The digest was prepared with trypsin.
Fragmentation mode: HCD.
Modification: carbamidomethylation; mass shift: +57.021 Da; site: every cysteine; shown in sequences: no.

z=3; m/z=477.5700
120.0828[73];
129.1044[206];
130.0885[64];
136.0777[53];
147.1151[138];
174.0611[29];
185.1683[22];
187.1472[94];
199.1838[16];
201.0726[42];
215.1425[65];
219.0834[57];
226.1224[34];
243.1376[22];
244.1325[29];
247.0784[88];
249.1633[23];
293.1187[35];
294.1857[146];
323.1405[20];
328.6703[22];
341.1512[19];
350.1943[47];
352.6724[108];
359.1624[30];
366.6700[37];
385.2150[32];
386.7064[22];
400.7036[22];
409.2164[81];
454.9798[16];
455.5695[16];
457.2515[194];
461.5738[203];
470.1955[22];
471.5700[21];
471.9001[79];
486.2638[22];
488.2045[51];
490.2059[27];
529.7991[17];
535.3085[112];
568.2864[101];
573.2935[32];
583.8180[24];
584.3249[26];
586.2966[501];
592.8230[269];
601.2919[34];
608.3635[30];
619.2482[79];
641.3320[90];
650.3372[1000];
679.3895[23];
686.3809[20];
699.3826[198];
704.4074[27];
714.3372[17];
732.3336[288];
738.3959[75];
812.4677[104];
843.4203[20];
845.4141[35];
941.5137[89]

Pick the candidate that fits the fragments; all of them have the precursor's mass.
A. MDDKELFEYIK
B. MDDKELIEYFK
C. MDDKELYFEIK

B, namely MDDKELIEYFK. Count of matched b and y ions: 13 for A, 17 for B and 13 for C.

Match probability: 99%
Interpreted peaks:
mz,ion
650.3372,y10++
586.2966,y4
732.3336,b6
592.8230,y9++
129.1044,y1-H2O
699.3826,y5
457.2515,y3
294.1857,y2
147.1151,y1
535.3085,y8++
812.4677,y6
568.2864,y4-H2O
641.3320,y10-H2O++
941.5137,y7
247.0784,b2
619.2482,b5
471.9001,precursor-NH3+++
120.0828,imm. F
215.1425,EL-CO internal
130.0885,y1-NH3
219.0834,a2
136.0777,imm. Y
488.2045,DDKE internal
350.1943,y5++
366.6700,b6++
293.1187,EY internal
845.4141,b7
359.1624,DDK internal
244.1325,DK internal
490.2059,b4
584.3249,y9-H2O++ M+1
583.8180,y9-H2O++
243.1376,EL internal
486.2638,DKEL internal
471.5700,precursor-H2O+++